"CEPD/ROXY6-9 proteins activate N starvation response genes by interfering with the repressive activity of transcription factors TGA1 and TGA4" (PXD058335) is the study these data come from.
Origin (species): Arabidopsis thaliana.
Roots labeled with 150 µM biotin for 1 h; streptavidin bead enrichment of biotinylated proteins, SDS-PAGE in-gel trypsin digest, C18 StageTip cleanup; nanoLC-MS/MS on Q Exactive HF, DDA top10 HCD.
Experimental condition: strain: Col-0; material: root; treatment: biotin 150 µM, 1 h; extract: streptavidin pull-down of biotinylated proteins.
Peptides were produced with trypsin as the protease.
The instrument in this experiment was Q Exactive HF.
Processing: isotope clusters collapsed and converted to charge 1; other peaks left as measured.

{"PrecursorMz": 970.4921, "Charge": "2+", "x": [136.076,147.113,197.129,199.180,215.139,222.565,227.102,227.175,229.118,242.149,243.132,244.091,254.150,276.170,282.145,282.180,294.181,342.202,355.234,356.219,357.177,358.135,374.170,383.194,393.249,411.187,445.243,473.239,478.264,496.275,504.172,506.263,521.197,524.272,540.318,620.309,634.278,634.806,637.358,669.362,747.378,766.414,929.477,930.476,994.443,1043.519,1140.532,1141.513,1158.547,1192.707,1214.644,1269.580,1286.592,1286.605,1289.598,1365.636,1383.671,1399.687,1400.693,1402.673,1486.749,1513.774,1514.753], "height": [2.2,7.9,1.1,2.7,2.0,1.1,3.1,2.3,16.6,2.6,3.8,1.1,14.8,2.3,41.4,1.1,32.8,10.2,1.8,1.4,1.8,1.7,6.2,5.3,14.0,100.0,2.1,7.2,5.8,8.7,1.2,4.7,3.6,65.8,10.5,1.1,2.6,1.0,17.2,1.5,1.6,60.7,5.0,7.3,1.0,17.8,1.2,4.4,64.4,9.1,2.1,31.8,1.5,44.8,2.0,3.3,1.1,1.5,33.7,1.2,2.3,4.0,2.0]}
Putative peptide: QAVELLQDNYPEFVFK
How sure: secure, 99%
Also possible: nothing close
Mods: none; Monoisotopic mass: 1938.9727 Da; Matched intensity: 83%; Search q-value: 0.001; Precursor neutral mass: 1938.970 Da
Identified fragments: y(1) at 147.11; y(2) at 294.18; y(3) at 393.25; y(4) at 540.32; y(5) at 669.36; y(6) at 766.41; y(7) at 929.48; y(8) at 1043.52; y(9) at 1158.55; y(10) at 1286.61; y(11) at 1399.69; y(2)-H2O at 276.17; y(9)-H2O at 1140.53; y(9)-NH3 at 1141.51; y(10)-NH3 at 1269.58; y(10)-H2O++ at 634.81; b(3)-NH3 at 282.15; b(4)-NH3 at 411.19; b(5)-NH3 at 524.27; b(6)-NH3 at 637.36; LL-CO internal at 199.18; EL-CO internal at 215.14; PE internal at 227.10; LL internal at 227.18; VE internal at 229.12; LQ internal at 242.15; EL internal at 243.13; QD internal at 244.09; VEL internal at 342.20; LLQ internal at 355.23; ELL internal at 356.22; LQD internal at 357.18; QDN internal at 358.14; PEF internal at 374.17; PEFV internal at 473.24; QDNY internal at 521.20; PEFVF internal at 620.31; Imm-Y at 136.08